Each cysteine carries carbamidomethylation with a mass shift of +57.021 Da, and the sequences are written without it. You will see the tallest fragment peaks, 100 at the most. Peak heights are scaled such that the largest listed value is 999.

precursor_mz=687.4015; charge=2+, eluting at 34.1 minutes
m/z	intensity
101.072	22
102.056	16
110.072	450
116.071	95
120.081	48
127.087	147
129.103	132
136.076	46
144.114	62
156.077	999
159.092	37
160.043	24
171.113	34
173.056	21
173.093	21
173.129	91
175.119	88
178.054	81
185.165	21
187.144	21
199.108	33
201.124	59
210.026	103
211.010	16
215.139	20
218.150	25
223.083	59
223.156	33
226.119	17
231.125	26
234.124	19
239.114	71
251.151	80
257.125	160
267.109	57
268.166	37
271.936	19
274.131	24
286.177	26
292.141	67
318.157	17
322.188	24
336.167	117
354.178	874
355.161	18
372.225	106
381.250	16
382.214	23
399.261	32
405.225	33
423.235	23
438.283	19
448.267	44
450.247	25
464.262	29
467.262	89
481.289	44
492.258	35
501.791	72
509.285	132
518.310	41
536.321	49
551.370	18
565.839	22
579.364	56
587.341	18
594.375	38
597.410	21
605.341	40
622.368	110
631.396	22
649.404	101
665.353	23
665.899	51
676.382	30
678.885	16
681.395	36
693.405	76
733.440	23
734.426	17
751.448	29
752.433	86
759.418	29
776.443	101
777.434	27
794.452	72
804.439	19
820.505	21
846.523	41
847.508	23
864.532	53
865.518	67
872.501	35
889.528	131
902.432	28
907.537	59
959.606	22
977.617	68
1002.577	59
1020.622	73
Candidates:
1) SLK(carb)HLATIIPTH (prob. 80%)
2) (carb)-SLKHLATIIPTH (prob. 10%)
Positional isomers that this scan does not fully resolve.
Organism: Candidatus Nitrospira | Precursor neutral mass: 1372.788 Da
Marked peaks (first sequence): 110.072 -> imm. H | 156.077 -> y1 | 171.113 -> int(PT-CO) | 173.093 -> int(AT) | 173.129 -> a2 | 187.144 -> int(TI-CO) | 199.108 -> int(PT) | 201.124 -> b2 | 215.139 -> int(TI) | 223.156 -> int(HL-CO) | 239.114 -> y2-H2O | 251.151 -> int(HL) | 257.125 -> y2 | 268.166 -> int(LAT-H2O) | 286.177 -> int(LAT) | 322.188 -> int(HLA) | 336.167 -> y3-H2O | 354.178 -> y3 | 372.225 -> b3 | 399.261 -> int(LATI) | 423.235 -> int(HLAT) | 467.262 -> y4 | 481.289 -> a4 | 492.258 -> b4-NH3 | 501.791 -> y9^2+ | 509.285 -> b4 | 587.341 -> y10^2+ | 594.375 -> a5 | 605.341 -> b5-NH3 | 622.368 -> b5 | 676.382 -> b6-NH3 | 678.885 -> precursor-NH3^2+ | 681.395 -> y6 | 693.405 -> b6 | 734.426 -> y7-H2O | 752.433 -> y7 | 776.443 -> b7-H2O | 777.434 -> b7-NH3 | 794.452 -> b7 | 847.508 -> y8-H2O | 865.518 -> y8 | 889.528 -> b8-H2O | 907.537 -> b8 | 1002.577 -> y9 | 1020.622 -> b9

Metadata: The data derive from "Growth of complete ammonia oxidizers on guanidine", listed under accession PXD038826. Sample from Candidatus Nitrospira inopinata. Cells lysed in urea/thiourea, reduced with DTT, alkylated with iodoacetamide, trypsin digested, desalted on C18 ZipTips; nanoLC-MS on Q Exactive HF, Orbitrap MS 350-1550 m/z at 120,000 resolution. Proteins were proteolysed with trypsin. Fragmentation by HCD; spectra measured on Q Exactive HF.